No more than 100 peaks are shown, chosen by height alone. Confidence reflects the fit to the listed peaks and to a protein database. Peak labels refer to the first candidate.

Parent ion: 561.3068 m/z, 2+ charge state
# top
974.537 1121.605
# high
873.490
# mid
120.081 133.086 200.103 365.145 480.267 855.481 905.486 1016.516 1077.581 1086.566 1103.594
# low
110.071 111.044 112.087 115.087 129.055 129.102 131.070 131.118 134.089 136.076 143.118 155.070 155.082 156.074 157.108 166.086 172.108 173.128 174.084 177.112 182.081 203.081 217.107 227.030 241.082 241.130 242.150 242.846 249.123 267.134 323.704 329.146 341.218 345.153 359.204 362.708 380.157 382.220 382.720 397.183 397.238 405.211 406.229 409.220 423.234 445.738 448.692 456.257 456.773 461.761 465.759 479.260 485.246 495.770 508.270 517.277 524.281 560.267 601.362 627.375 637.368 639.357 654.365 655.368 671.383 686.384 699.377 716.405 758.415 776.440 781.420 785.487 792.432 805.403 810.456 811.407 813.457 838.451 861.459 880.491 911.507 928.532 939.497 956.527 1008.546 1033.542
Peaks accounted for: [(112.087, "imm. R-NH3"), (120.081, "imm. F"), (166.086, "y1"), (172.108, "a2"), (200.103, "b2"), (249.123, "y2-H2O"), (267.134, "y2"), (329.146, "b3"), (359.204, "TRT internal"), (397.238, "y6^2+"), (423.234, "y3"), (461.761, "y7^2+"), (485.246, "b4"), (517.277, "y8-NH3^2+"), (524.281, "y4"), (637.368, "y5"), (671.383, "a6"), (699.377, "b6"), (776.440, "y6-NH3"), (838.451, "b7-NH3"), (855.481, "b7"), (905.486, "y7-NH3"), (928.532, "a8"), (939.497, "b8-NH3"), (956.527, "b8"), (1033.542, "y8-NH3"), (1121.605, "prec")]
Peptide call: AQERLTRTF (prob. 0.99)
PTMs: none; Chemical formula: C48H80N16O15; Mass error: +0.1 ppm; Matched intensity: 47%; Cleavages seen: 7 of 8; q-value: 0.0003; From protein: Filamin-C (FLNC, Q14315); Organism: Homo sapiens; Residues the ladder does not order: A1-Q2
Further peaks fit a co-eluting peptide: IQVKVRDTY [z=2] - y1 182.081, b2 242.150, b3 341.218, y6 781.420, y7 880.491, y8 1008.546

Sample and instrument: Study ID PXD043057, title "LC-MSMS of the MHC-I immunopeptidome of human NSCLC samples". Species sampled: Homo sapiens. Sample conditions: material: lung tumor tissue; clinical group: non-small cell lung carcinoma; extract: MHC class I immunoprecipitation (W6/32), eluted peptides. The peptides were not produced by a protease digestion step. Spectra were acquired on orbitrap.